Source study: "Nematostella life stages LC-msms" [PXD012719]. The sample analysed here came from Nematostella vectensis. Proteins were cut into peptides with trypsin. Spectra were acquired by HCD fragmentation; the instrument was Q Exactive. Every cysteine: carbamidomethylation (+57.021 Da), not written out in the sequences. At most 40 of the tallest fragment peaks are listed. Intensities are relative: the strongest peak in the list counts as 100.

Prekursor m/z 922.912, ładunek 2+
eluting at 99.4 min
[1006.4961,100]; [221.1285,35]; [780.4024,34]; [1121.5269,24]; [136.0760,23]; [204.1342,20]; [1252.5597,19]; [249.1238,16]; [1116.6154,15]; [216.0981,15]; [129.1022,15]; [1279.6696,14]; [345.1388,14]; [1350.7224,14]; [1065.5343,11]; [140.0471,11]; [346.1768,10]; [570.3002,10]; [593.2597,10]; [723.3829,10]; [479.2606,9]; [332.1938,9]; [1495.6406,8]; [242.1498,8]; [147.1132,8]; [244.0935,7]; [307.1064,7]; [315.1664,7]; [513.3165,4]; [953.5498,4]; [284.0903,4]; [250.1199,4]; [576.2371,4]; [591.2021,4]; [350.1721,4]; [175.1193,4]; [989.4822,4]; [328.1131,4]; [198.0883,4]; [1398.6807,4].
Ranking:
1. TFTNEMDPEGPFFQGK (0.99)
Mods: none
Monoisotopic mass: 1843.8087 Da
Share of listed intensity explained: 71%
Backbone bonds with an ion: 11 of 15
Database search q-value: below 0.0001
Source protein: Glutathione S-transferase omega (NEMVEDRAFT_v1g83876, A7RJG9)
Location: 135-150
Neutral mass: 1843.809 Da
Order not shown by the fragments: T1-F2, N4-E5, P8-E9, P11-F12
Labelled peaks:
y1-H2O+ 129.1022
y1+ 147.1132
internal TN-H2O 198.0883
y2+ 204.1342
internal TN 216.0981
a2+ 221.1285
internal NE 244.0935
b2+ 249.1238
y3-NH3+ 315.1664
y3+ 332.1938
internal TNE 345.1388
b3+ 350.1721
y4+ 479.2606
b5-NH3+ 576.2371
b5+ 593.2597
y6+ 723.3829
y7+ 780.4024
y9-NH3+ 989.4822
y9+ 1006.4961
y10+ 1121.5269
y11+ 1252.5597
y13+ 1495.6406